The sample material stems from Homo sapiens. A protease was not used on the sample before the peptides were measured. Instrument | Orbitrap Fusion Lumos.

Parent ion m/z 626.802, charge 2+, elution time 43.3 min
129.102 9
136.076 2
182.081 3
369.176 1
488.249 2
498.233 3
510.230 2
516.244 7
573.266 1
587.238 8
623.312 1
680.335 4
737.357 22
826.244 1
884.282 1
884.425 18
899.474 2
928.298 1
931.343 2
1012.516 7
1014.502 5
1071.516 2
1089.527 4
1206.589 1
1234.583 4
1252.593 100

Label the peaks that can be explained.
mz,ion
182.081,y1
510.230,y4
623.312,y5
680.335,y6
737.357,y7
884.425,y8
1012.516,y9
369.176,b3
516.244,b4
573.266,b5
899.474,b8
1014.502,b9
1071.516,b10
498.233,b4-H2O
488.249,a4
1252.593,precursor
136.076,imm(Y)

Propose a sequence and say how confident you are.
[Gln->pyro-Glu]-QEKFGGLRDGY, secure, 99%

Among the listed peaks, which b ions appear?
b3, b4, b5, b8, b9 and b10.